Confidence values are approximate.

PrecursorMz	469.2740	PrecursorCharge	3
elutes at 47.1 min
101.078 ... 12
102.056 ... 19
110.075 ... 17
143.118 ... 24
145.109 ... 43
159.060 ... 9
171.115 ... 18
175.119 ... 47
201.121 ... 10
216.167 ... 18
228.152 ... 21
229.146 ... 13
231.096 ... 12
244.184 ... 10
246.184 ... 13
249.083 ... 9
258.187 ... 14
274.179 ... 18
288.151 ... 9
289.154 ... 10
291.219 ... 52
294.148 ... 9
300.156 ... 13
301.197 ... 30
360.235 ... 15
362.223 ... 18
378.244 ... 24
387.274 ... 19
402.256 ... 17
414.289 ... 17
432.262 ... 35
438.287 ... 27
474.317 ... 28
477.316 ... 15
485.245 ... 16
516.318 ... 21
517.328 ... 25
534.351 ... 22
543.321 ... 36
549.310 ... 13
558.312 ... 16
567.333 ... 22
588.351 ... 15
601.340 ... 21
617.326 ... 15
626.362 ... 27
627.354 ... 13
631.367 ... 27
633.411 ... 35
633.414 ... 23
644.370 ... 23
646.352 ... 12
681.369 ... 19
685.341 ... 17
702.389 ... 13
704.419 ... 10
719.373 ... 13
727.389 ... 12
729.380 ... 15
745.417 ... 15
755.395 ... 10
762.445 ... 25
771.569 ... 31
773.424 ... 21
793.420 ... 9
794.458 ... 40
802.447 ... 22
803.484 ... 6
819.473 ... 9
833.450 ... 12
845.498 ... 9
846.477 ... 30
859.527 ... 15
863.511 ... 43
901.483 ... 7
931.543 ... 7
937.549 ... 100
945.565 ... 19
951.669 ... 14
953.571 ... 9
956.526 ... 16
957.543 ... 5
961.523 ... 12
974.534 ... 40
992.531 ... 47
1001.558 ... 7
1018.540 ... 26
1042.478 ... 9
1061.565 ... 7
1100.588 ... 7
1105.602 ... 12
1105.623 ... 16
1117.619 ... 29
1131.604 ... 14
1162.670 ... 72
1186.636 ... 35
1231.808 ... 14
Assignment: [+144.1021]-VGLETEVSK[+144.1021]R (99%)
Mods: an iTRAQ 4-plex tag on the N-terminus and an iTRAQ 4-plex tag on K9
Formula: C55[13C]6H108N16[15N]2O19
Monoisotopic mass: 1404.8180 Da
Precursor mass error: -12.7 ppm
Matched intensity: 36%
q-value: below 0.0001
Protein: Nucleotide-binding protein Lferr_1091 (Lferr_1091, B5EQ88)
Residues: 98-107
Taxon: Acidithiobacillus ferrooxidans
Measured neutral mass: 1404.800 Da
Labelled peaks:
175.12: y1
534.35: y3
633.41: y4
762.45: y5
863.51: y6
432.26: y6++
992.53: y7
1105.62: y8
1162.67: y9
301.20: b2
414.29: b3
543.32: b4
644.37: b5
773.42: b6
517.33: y3-NH3
845.50: y6-H2O
846.48: y6-NH3
974.53: y7-H2O
626.36: b5-H2O
755.40: b6-H2O
745.42: a6
300.16: int. GLE
588.35: int. EVSK[+144.1021]
102.06: Imm-E
145.11: tag ion

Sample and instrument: The sample derives from Acidithiobacillus ferrooxidans ATCC 53993. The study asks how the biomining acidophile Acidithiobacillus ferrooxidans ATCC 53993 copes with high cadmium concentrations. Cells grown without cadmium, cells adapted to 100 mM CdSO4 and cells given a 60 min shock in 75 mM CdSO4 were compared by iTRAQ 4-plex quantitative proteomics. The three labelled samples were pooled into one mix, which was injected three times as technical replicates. Cells washed, sonicated; proteins precipitated, reduced (TCEP), alkylated (MMTS), trypsin-digested, iTRAQ 4-plex labelled (114 control, 115 adapted 100 mM CdSO4, 116 75 mM CdSO4 shock), pooled; nanoLC C18 250 min gradient, TripleTOF 5600 IDA. The sample: strain: ATCC 53993; material: cells; itraq mix: control (114), adapted to 100 mM CdSO4 (115), 60 min shock in 75 mM CdSO4 (116). Proteins were proteolysed with trypsin. Spectra were acquired on TripleTOF 5600.